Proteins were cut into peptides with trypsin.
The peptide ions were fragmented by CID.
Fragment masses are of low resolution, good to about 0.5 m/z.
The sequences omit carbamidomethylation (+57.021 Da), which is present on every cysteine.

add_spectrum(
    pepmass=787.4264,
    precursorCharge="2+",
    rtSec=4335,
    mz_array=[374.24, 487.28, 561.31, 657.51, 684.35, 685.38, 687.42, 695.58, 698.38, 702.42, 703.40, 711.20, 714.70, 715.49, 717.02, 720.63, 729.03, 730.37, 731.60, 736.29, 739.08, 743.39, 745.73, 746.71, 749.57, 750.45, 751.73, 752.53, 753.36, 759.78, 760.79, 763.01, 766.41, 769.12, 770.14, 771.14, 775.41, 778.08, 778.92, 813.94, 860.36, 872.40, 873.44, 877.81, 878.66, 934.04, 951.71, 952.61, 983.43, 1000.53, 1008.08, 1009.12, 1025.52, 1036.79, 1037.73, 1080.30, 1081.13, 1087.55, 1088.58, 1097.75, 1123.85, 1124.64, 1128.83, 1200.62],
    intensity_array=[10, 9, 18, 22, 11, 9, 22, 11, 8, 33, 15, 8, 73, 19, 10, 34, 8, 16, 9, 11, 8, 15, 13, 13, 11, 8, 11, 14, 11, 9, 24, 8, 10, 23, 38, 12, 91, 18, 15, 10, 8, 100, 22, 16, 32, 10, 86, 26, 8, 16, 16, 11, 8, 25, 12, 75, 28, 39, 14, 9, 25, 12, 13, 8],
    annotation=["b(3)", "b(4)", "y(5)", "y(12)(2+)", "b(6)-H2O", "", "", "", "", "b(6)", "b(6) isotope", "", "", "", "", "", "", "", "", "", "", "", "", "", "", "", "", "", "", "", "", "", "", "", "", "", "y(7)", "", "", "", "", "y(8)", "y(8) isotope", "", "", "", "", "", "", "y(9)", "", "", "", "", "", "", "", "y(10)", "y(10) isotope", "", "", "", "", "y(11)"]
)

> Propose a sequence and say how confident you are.
LFLLSQPDVDDLAK [0.99]

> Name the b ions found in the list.
b3, b4 and b6.

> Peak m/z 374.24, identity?
The ion at m/z 374.24 is b(3), corresponding to the first 3 residues (LFL), charge 1+.

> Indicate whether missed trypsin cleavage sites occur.
No missed sites.

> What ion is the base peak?
The signal at m/z 872.40 is annotated y(8): the last 8 residues (PDVDDLAK), charge 1+.